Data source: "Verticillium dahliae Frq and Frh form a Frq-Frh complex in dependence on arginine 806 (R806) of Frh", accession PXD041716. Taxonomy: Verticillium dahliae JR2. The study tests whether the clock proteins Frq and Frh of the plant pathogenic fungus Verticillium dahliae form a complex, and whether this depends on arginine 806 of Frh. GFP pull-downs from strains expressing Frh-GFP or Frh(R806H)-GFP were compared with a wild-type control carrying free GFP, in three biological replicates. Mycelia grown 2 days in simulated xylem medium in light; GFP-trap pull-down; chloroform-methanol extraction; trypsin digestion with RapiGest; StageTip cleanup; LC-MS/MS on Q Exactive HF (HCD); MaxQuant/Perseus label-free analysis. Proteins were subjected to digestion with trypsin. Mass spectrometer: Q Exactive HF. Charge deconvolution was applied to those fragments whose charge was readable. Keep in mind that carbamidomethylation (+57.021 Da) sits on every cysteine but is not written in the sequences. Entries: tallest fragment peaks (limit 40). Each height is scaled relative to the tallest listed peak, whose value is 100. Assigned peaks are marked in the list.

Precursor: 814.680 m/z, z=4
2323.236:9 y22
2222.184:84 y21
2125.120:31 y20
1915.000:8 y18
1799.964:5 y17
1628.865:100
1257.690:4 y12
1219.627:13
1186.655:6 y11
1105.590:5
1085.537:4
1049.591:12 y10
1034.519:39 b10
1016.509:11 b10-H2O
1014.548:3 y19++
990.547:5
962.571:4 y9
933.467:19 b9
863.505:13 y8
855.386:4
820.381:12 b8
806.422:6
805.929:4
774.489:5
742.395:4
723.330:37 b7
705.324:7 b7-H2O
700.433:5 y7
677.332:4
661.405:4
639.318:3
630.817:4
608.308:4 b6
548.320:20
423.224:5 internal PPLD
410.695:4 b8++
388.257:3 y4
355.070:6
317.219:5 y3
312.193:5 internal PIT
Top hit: KSAASYDPITPPLDLETQAAHSVYLAQAGIK
Match confidence: very strong
PTMs: none
Elemental formula: C146H231N37O47
Cleavages seen: 17 of 30
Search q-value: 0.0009
Protein match: Dihydrodipicolinate synthase (BJF96_g2661, A0A2J8D6K8)
Protein's organism: Verticillium dahliae